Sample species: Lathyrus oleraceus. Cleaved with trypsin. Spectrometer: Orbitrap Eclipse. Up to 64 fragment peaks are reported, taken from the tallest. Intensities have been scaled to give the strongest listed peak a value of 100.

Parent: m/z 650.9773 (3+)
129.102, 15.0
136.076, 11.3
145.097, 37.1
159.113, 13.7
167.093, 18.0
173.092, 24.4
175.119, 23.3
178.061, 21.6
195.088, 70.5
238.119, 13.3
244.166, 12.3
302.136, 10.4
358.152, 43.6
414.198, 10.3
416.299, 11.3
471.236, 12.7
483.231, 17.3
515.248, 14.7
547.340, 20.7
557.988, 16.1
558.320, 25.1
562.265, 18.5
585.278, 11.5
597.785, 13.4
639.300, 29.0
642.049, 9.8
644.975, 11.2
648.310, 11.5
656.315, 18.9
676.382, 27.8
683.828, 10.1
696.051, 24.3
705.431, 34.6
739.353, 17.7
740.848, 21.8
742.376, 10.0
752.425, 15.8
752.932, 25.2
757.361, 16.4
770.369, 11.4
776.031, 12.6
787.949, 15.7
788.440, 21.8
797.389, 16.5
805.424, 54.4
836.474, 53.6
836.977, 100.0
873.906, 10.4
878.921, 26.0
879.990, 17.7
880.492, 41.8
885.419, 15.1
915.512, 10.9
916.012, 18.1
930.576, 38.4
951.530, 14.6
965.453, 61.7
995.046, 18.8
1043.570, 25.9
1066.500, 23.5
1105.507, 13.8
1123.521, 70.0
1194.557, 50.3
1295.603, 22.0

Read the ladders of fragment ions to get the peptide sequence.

The precursor at m/z 650.9773, charge 3+, has a neutral mass of 1949.910 Da.

From a start of water plus a proton (19.018), the y ions read from the C-terminal end:
y1 175.119: +156.101 = R
y3 416.299: +241.180 = a gap that fits K + L/I (order open)
y4 547.340: +131.041 = M
y5 676.382: +129.042 = E
y6 805.424: +129.042 = E
y7 965.453: +160.029 = C(+57.02)
y8 1066.500: +101.047 = T
y9 1123.521: +57.021 = G
y10 1194.557: +71.036 = A
y11 1295.603: +101.046 = T
Spacing between the final y ion and MH+: 655.31 = residues left unassigned

b series, read from the N-terminus, beginning at a proton (1.007):
b2 195.088: +194.081 = a gap that fits G + H (order open)
b3 358.152: +163.064 = Y
b4 471.236: +113.084 = L/I
b5 585.278: +114.042 = N
b6 656.315: +71.037 = A
b7 757.361: +101.046 = T
b(n) 885.419: +128.058 = a gap that fits Q, or A + G (order open)

Sequence with mass gaps: [gap 194.081]YLNATAGTC[+57.0215]EEM[gap 241.180]R. Each L may be isoleucine.

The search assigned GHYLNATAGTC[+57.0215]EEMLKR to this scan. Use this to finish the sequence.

194.081 Da is GH, whose residues add up to 194.080.
241.180 Da is LK, whose residues add up to 241.179.
Whole peptide: calculated 1949.909 Da, measured 1949.910.

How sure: secure
Peak annotations: 175.119: y(1)+, 416.299: y(3)+, 547.340: y(4)+, 676.382: y(5)+, 805.424: y(6)+, 965.453: y(7)+, 483.231: y(7)++, 1066.500: y(8)+, 1123.521: y(9)+, 562.265: y(9)++, 1194.557: y(10)+, 597.785: y(10)++, 1295.603: y(11)+, 648.310: y(11)++, 683.828: y(12)++, 740.848: y(13)++, 797.389: y(14)++, 878.921: y(15)++, 195.088: b(2)+, 358.152: b(3)+, 471.236: b(4)+, 585.278: b(5)+, 656.315: b(6)+, 757.361: b(7)+, 885.419: b(9)+, 1105.507: y(9)-H2O+, 739.353: b(7)-H2O+, 167.093: a(2)+, 644.975: prec-H2O+++, 145.097: internal AT-CO, 173.092: internal AT, 136.076: immonium Y